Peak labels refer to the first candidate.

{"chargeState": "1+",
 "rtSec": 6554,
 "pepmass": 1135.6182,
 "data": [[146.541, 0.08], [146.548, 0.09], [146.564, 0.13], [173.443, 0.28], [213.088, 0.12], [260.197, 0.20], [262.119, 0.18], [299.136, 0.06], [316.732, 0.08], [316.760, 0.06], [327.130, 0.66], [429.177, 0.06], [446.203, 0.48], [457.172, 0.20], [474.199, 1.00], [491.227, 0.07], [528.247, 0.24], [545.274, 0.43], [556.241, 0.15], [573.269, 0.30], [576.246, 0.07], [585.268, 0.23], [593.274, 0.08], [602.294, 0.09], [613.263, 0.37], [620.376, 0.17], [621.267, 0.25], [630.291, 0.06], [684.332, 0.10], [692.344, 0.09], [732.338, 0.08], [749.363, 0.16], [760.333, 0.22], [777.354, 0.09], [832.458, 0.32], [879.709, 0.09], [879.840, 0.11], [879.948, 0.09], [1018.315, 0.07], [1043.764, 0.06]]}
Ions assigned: {"260.197": "y_2", "620.376": "y_5", "832.458": "y_7", "630.291": "b_6", "777.354": "b_7", "613.263": "b_6-NH3", "760.333": "b_7-NH3", "602.294": "a_6", "749.363": "a_7"}
Match: GVFPDNFVKL
Confidence: secure, 99%
PTMs: none
Monoisotopic mass: 1134.6073 Da
Matched intensity: 22%
Cleavages seen: 5 of 9
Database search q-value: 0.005
Protein: SH3 domain-containing kinase-binding protein 1 (SH3KBP1, Q96B97)
Position in protein: 316-325
Taxon: Homo sapiens
Stretches of unproven order: G1-F3, P4-D5, K9-L10

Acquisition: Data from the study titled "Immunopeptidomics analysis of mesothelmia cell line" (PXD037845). The specimen is from Homo sapiens. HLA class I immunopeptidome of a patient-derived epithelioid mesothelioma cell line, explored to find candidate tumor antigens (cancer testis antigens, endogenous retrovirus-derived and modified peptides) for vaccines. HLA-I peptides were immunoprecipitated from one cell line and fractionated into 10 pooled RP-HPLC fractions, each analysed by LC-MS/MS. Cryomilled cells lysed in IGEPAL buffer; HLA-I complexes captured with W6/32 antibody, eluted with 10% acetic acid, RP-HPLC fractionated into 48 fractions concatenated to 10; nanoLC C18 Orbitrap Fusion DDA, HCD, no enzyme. The peptides were analyzed without enzymatic digestion. Acquired on Orbitrap Fusion.